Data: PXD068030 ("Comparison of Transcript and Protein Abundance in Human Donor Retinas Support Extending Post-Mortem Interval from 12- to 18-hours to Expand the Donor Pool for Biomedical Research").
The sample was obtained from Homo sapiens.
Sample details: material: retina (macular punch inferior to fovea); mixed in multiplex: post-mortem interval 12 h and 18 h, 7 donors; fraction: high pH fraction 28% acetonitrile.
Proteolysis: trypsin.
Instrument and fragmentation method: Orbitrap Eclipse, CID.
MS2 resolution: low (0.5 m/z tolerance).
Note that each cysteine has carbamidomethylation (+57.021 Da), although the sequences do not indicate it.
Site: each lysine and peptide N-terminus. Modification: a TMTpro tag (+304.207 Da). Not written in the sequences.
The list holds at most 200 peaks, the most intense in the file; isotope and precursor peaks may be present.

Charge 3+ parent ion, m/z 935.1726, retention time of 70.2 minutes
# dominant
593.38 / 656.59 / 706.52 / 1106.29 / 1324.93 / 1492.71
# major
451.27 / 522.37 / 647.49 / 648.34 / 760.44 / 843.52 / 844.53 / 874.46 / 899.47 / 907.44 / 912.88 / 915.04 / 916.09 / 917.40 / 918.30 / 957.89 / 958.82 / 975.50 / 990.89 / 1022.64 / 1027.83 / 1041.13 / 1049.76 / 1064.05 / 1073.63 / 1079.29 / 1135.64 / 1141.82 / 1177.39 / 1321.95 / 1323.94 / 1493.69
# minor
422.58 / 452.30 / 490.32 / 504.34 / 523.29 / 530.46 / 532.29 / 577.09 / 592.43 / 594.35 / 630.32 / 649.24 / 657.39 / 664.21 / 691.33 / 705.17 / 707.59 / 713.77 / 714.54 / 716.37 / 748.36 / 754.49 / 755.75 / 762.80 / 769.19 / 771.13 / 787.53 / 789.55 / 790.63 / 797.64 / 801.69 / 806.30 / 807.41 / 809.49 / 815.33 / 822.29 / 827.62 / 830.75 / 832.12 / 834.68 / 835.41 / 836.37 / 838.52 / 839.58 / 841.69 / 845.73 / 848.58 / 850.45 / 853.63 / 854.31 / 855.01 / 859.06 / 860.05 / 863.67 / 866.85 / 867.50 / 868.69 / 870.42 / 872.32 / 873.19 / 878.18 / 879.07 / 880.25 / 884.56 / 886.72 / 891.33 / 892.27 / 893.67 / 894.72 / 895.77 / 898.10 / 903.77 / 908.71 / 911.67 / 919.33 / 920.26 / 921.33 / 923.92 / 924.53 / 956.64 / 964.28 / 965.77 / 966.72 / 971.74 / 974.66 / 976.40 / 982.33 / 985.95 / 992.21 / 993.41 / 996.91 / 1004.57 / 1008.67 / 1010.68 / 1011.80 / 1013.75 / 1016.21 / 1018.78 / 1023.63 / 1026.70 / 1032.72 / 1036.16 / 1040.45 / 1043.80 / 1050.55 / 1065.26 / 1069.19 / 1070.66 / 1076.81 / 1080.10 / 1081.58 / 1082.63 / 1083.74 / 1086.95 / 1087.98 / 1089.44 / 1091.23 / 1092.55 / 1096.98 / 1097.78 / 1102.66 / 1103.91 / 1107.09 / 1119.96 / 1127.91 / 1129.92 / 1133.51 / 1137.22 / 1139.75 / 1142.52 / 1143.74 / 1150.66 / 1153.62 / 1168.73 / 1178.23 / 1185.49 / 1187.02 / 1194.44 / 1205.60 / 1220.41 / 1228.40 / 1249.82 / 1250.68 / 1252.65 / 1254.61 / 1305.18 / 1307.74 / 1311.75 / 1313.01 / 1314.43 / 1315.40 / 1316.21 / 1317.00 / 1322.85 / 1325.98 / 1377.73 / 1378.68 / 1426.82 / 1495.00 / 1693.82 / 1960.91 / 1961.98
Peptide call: GGIDINTCNQN[+0.9840]GLNALHLAAK - 90%
Modified residues: deamidation on N11 | Calculated monoisotopic mass: 2802.4944 Da | Precursor mass error: +0.6 ppm | Protein: Ankyrin-2 (ANK2, Q01484) | Protein positions: 53-73 | Order taken from the database: G1-I3, N9-Q10, G12-L13, N14-A15
Ion assignments:
451.27 → y1
522.37 → y2
593.38 → y3
706.52 → y4
843.52 → y5
956.64 → y6
1311.75 → y10
656.59 → y10++
1426.82 → y11
915.04 → y14++
965.77 → y15++
1022.64 → y16++
1079.29 → y17++
532.29 → b3
647.49 → b4
760.44 → b5
874.46 → b6
975.50 → b7
1135.64 → b8
1377.73 → b10
1492.71 → b11
832.12 → b13++
924.53 → b15++
1960.91 → b16
1049.76 → b17++
1106.29 → b18++
1177.39 → b20++
1010.68 → y7-NH3
504.34 → a3 or y2-H2O
1141.82 → b19++ or y8
452.30 → y1 13C
523.29 → y2 13C
594.35 → y3 13C
648.34 → b4 13C
707.59 → y4 13C
844.53 → y5 13C
976.40 → b7 13C
1378.68 → b10 13C
1493.69 → b11 13C
1961.98 → b16 13C